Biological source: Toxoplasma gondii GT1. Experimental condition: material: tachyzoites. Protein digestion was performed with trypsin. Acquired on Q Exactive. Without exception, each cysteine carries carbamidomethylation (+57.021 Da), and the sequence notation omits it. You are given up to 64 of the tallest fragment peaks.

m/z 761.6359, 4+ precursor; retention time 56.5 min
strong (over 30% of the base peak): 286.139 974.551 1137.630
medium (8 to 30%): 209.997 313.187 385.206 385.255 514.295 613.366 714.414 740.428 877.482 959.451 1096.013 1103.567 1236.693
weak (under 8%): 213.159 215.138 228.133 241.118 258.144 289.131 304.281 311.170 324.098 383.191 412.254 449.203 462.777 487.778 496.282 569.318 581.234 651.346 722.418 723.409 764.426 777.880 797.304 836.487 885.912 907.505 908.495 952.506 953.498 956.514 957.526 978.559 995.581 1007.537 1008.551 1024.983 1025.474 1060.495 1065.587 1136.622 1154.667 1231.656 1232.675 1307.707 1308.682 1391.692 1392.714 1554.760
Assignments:
y6: 714.414
y3: 385.255
y9: 1103.567
b3: 313.187
y5: 613.366
y15++: 959.451
y4: 514.295
y7: 877.482
b7: 740.428
y18++: 1096.013
y14++: 885.912
y8++: 487.778
y10: 1231.656
y17++: 1060.495
y12++: 777.880
b4: 412.254
y12: 1554.760
b10: 995.581
y4-H2O: 496.282
y11: 1391.692
b10-NH3: 978.559
int EYCK: 581.234
y8-H2O: 956.514
y16++: 1024.983
b7-H2O: 722.418
b7-NH3: 723.409
b8-NH3: 836.487
Leading candidate: AQIVLNTLAAMFSEYCKEPYTVEPIR (prob. 0.99)
Elemental formula: C137H215N33O41S2; Precursor error: -1.6 ppm; Explained intensity: 35%; Cleavages seen: 18 of 25; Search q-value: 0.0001; Source protein: phenylalanine--tRNA ligase (TGGT1_306960, S7USY3); Stretches of unproven order: A1-I3, L5-T7, S13-E14, P24-R26